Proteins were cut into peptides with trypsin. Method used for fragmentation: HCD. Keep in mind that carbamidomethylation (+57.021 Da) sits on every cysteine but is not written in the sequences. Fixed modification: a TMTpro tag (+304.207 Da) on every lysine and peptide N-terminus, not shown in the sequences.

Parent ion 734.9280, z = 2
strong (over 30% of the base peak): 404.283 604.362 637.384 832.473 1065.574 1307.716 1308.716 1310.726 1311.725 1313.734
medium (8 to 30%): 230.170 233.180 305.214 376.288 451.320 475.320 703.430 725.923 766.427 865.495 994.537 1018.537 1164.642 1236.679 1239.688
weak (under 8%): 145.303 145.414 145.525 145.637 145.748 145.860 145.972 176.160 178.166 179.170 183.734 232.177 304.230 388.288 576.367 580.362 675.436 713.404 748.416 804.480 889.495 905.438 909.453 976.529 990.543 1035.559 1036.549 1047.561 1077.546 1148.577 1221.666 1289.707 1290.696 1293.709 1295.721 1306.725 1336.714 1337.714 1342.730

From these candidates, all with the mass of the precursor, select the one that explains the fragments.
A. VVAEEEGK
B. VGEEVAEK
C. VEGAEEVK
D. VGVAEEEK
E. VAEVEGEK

VAEVEGEK, listed as E.

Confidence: firm, 99%
Assigned peaks:
305.214,tag ion
376.288,a1
404.283,b1
451.320,y1
475.320,b2
576.367,a3
580.362,y2
604.362,b3
637.384,y3
675.436,a4
703.430,b4
725.923,precursor-H2O²⁺
748.416,y4-H2O
766.427,y4
804.480,a5
832.473,b5
865.495,y5
889.495,b6
976.529,y6-H2O
990.543,a7
994.537,y6
1018.537,b7
1047.561,y7-H2O
1065.574,y7